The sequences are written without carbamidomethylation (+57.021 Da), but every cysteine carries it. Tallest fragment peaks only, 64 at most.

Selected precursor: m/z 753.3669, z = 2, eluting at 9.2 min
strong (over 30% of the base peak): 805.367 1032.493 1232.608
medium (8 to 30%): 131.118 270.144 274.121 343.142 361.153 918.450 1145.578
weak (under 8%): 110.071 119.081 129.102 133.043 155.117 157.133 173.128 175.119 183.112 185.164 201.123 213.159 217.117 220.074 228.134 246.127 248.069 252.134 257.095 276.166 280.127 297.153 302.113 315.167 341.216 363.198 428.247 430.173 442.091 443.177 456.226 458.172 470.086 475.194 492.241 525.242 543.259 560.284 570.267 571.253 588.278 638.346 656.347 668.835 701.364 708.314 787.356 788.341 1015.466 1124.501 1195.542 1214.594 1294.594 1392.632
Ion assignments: 175.12 = y1 +R, 276.17 = y2 +T, 363.20 = y3 +S, 492.24 = y4 +E, 708.31 = y6 +SE, 805.37 = y7 +P, 918.45 = y8 +L, 1032.49 = y9 +N, 1145.58 = y10 +L, 1232.61 = y11 +S, 1392.63 = y12 +C, 274.12 = b2 +IC, 361.15 = b3 +S, 588.28 = b5 +LN, 701.36 = b6 +L, 787.36 = y7-H2O, 788.34 = y7-NH3, 1015.47 = y9-NH3, 1214.59 = y11-H2O, 343.14 = b3-H2O, 456.23 = b4-H2O, 570.27 = b5-H2O, 571.25 = b5-NH3, 246.13 = a2, 560.28 = a5, 173.13 = SL-CO internal, 183.11 = SL-H2O internal, 201.12 = SL internal, 220.07 = CS-CO internal, 228.13 = LN internal, 248.07 = CS internal, 297.15 = SLN-H2O internal, 315.17 = SLN internal, 341.22 = LNL internal, 428.25 = SLNL internal, 443.18 = PSEE internal, 475.19 = CSLN internal, 133.04 = imm C(cam)
Possible sequences:
1. ICSLNLPSEESTR | 99%
PTMs: only the fixed ones
Formula: C61H104N18O24S
Calculated monoisotopic mass: 1504.7192 Da
Precursor error: +0.1 ppm
Explained intensity: 84%
Bond coverage: 11 of 12
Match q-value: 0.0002
Precursor neutral mass: 1504.719 Da
Order not shown by the fragments: S8-E9

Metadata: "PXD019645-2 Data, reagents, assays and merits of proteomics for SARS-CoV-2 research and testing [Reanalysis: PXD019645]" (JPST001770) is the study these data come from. The study provides deep-scale proteomes of cell lines used in SARS-CoV-2 research (Calu-3, Caco-2, ACE2-transfected A549 and Vero E6) and follows proteome changes in Vero E6 cells on viral infection. It also builds spectral libraries for DIA and PRM assays of SARS-CoV-2 proteins. The proteins underwent trypsin digestion. Instrument used: Orbitrap Fusion Lumos.